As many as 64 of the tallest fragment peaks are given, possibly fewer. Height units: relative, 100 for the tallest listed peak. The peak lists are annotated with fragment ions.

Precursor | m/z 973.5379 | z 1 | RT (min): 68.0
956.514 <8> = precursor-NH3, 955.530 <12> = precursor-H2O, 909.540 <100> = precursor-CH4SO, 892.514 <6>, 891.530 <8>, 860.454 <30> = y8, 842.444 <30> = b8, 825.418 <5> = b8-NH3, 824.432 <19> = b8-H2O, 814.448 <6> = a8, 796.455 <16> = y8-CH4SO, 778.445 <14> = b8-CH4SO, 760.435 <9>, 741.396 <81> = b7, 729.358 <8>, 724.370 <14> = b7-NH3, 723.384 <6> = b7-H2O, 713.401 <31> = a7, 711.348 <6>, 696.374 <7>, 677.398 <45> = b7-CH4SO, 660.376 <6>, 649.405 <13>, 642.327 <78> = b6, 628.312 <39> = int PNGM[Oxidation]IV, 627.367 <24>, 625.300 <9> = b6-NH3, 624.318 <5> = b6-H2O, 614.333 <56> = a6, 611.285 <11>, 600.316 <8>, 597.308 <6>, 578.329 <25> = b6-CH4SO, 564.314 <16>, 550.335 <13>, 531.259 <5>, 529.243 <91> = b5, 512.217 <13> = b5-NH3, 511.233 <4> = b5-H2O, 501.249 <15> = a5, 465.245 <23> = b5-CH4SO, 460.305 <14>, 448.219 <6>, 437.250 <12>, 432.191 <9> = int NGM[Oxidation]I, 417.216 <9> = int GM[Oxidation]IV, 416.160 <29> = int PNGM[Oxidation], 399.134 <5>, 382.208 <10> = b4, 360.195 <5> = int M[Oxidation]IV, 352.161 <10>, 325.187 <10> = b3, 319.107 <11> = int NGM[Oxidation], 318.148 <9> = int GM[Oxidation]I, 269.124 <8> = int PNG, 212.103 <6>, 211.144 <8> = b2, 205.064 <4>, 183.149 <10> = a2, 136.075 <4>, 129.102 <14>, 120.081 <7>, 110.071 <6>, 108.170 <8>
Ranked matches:
* LPNGM[Oxidation]IVTL	99%
Formula: C43H76N10O13S | Protein match: Phosphatidylinositol 4,5-bisphosphate 3-kinase catalytic subunit alpha isoform (PIK3CA, P42336) | Location: 26-34 | Protein's organism: Homo sapiens | Precursor neutral mass: 972.531 Da | Residues whose order the peaks leave open: none

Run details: The sample was prepared from Homo sapiens. Sample details: strain: LP-1; material: cell line MHC class I immunopeptides; extract: 35% acetonitrile C18 elution. No protease digestion was performed before the peptides were measured. Note that the data were acquired on Q Exactive with HCD fragmentation.